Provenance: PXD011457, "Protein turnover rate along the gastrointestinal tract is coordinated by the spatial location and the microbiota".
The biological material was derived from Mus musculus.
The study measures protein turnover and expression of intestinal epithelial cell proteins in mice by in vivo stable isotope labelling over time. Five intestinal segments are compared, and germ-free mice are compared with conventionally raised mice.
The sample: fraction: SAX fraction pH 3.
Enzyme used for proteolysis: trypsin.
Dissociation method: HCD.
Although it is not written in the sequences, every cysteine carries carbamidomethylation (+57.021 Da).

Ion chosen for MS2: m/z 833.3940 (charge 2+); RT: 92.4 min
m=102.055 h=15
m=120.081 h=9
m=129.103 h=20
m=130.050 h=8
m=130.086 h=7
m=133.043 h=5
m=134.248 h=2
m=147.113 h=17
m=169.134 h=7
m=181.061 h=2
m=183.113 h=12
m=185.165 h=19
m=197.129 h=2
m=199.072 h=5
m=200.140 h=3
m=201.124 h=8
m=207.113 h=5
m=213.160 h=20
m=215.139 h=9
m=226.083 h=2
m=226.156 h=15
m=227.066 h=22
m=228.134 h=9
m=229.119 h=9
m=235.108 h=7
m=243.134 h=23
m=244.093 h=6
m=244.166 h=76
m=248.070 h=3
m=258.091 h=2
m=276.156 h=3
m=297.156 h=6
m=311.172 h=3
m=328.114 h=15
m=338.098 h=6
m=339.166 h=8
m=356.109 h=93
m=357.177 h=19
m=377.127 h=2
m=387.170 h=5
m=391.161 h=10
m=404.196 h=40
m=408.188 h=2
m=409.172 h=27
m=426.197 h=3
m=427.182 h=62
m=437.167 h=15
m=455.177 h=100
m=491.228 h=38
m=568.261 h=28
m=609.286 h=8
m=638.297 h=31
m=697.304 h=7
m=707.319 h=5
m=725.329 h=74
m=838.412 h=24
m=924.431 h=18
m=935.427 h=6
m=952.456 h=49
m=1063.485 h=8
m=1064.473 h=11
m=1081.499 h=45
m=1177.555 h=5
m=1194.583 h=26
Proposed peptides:
#1 QDEVLENLSFSCPK | 99%
Modified residues: only the fixed ones
Elemental formula: C71H112N18O26S
Monoisotopic mass: 1664.7716 Da
Precursor mass error: +1.1 ppm
Explained intensity: 84%
Cleavages seen: 11 of 13
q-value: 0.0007
From protein: Apolipoprotein B-100 (Apob, E9Q414)
Cleavage: one end was not made by the enzyme
Fragment matches: y1 (147.113), y2 (244.166), y3 (404.196), y4 (491.228), y5 (638.297), y6 (725.329), y7 (838.412), y8 (952.456), y9 (1081.499), y10 (1194.583), b2 (244.093), y1-H2O (129.103), y1-NH3 (130.086), y2-H2O (226.156), y3-NH3 (387.170), y6-H2O (707.319), y8-NH3 (935.427), y9-H2O (1063.485), y9-NH3 (1064.473), y10-NH3 (1177.555), b2-H2O (226.083), b2-NH3 (227.066), b3-NH3 (356.109), b4-NH3 (455.177), b5-NH3 (568.261), b6-NH3 (697.304), b8-NH3 (924.431), int LS-H2O (183.113), int VL-CO (185.165), int NL-CO (200.140), int LS (201.124), int SF-CO (207.113), int VL (213.160), int LE-CO (215.139), int NL (228.134), int EV (229.119), int SF (235.108), int LE (243.134), int SC (248.070), int CP (258.091), int LEN-H2O (339.166), int LEN (357.177), imm E (102.055), imm F (120.081), imm C(cam) (133.043)